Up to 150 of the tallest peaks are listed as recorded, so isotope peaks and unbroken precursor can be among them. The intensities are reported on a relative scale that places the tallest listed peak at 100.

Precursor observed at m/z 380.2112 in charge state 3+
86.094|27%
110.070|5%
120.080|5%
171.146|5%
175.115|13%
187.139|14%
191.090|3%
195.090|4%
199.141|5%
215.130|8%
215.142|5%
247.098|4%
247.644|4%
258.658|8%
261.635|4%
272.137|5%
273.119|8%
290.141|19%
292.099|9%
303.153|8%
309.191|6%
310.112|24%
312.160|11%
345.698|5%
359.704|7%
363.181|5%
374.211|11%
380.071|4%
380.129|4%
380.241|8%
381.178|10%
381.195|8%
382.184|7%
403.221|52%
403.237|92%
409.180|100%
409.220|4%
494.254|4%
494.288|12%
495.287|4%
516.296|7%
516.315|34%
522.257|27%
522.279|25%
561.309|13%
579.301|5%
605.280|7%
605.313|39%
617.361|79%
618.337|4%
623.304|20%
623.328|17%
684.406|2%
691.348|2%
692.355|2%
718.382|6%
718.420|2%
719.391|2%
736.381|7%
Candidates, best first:
1) HGDVITIIDR (prob. 99%)
Modifications: none
Theoretical neutral mass: 1137.6142 Da
Cleavages seen: 8 of 9
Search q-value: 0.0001
Protein match: Proliferation marker protein Ki-67 (MKI67, P46013)
Organism: Homo sapiens
Residues whose order the peaks leave open: H1-G2
Fragment assignments: 86.094 [Imm-L/I]; 110.070 [Imm-H]; 175.115 [y1+]; 195.090 [b2+]; 258.658 [y4++]; 261.635 [b5++]; 272.137 [y2-H2O+]; 273.119 [y2-NH3+]; 290.141 [y2+]; 292.099 [b3-H2O+]; 303.153 [b6-H2O++]; 310.112 [b3+]; 312.160 [b6++]; 359.704 [b7-H2O++]; 374.211 [precursor-H2O+++]; 403.237 [y3+]; 409.180 [b4+]; 516.315 [y4+]; 522.257 [b5+]; 605.313 [b6-H2O+]; 617.361 [y5+]; 623.304 [b6+]; 718.382 [b7-H2O+]; 719.391 [b7-H2O+ isotope]; 736.381 [b7+]

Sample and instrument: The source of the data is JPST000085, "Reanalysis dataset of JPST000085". Sample source (organism): Homo sapiens. Sample details: strain: 585A1 induced pluripotent stem cell line; material: cells. The peptides come from proteins digested with trypsin. Data acquired on TripleTOF 5600.